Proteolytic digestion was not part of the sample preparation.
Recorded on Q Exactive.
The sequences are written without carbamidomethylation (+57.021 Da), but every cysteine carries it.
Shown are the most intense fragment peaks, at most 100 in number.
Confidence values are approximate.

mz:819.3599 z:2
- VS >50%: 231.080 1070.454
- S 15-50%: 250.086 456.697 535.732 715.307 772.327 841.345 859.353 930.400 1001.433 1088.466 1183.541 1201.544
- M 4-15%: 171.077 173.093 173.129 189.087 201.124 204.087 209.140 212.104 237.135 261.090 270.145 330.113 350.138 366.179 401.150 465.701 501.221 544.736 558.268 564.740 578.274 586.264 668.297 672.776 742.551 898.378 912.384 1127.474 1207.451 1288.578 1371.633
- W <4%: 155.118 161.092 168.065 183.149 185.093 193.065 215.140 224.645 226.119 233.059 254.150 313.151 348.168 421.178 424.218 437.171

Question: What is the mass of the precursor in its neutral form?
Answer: First m/z − 1.00728, then × 2: 1636.705 Da.

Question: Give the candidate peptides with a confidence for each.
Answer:
1. HVEGYEGSAASISTCA-[Amidated] [0.90]

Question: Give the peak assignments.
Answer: 237.14 b2 | 366.18 b3 | 586.26 b5 | 715.31 b6 | 772.33 b7 | 859.35 b8 | 930.40 b9 | 465.70 b9^2 | 1001.43 b10 | 501.22 b10^2 | 1088.47 b11 | 544.74 b11^2 | 1201.54 b12 | 1288.58 b13 | 348.17 b3-H2O | 841.35 b8-H2O | 421.18 b8-H2O^2 | 912.38 b9-H2O | 456.70 b9-H2O^2 | 1070.45 b11-H2O | 535.73 b11-H2O^2 | 1183.54 b12-H2O | 1371.63 b14-H2O | 209.14 a2 | 558.27 a5 | 161.09 internal ST-CO | 171.08 internal ST-H2O | 173.13 internal SI-CO | 189.09 internal ST | 201.12 internal SI

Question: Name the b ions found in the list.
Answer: b2, b3, b5, b6, b7, b8, b9, b10, b11, b12 and b13.